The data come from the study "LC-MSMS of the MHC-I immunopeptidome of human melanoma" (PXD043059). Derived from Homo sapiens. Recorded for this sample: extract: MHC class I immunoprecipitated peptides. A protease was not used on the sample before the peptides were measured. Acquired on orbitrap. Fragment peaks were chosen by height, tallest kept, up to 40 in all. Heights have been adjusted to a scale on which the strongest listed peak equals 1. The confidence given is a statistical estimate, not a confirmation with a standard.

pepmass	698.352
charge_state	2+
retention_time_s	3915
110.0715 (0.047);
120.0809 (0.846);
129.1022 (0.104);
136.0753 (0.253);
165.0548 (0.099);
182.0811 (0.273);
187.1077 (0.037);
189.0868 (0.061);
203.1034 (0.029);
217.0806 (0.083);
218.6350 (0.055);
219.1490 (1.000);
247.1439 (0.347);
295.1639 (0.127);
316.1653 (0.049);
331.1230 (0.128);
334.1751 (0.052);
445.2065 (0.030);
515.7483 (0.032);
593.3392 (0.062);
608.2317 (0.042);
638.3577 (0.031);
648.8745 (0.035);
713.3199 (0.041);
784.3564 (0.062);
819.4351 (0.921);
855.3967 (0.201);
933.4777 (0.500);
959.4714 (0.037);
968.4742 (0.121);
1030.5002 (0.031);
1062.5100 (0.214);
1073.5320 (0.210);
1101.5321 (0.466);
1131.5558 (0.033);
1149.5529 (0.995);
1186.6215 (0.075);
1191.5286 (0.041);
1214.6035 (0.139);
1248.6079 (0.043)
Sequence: FVSENPERAALY (prob. 0.99)
Mods: none; Formula: C63H94N16O20; Bonds covered: 9 of 11; Taxon: Homo sapiens
Ions assigned:
219.15 → a2
1149.55 → y10
819.44 → y7
120.08 → imm F
933.48 → y8
1101.53 → b10
247.14 → b2
182.08 → y1
136.08 → imm Y
1062.51 → y9
1073.53 → a10
1214.60 → b11
331.12 → internal SEN
295.16 → y2
217.08 → internal SE
1186.62 → a11
593.34 → y5
189.09 → internal SE-28
334.18 → b3
316.17 → b3-18
1248.61 → y11
187.11 → internal VS
515.75 → b9^2
638.36 → internal PERAAL
1030.50 → b9
445.21 → b4-18